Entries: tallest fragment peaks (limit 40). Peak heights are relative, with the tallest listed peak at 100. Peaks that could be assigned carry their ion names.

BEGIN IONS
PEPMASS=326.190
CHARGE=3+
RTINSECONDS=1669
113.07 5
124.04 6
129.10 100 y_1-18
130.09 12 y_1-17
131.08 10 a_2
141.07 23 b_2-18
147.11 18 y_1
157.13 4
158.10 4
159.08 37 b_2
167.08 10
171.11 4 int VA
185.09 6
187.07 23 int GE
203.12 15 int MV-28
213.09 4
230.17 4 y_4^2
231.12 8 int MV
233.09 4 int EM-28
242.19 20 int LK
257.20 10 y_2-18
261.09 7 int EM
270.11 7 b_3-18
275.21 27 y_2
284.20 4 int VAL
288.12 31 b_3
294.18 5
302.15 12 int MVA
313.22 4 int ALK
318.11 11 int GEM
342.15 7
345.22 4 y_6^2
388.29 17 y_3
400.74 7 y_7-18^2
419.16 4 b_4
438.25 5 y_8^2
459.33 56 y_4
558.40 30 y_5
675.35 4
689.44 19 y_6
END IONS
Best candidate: TGEMVALKK
Confidence in the match: good
PTMs: none | Formula: C42H77N11O13S | Calculated monoisotopic mass: 975.5423 Da | Backbone bonds with an ion: 8 of 8 | Protein's organism: Homo sapiens | Order not shown by the fragments: none

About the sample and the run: The analysed material came from Homo sapiens. Fragment ions were generated by HCD.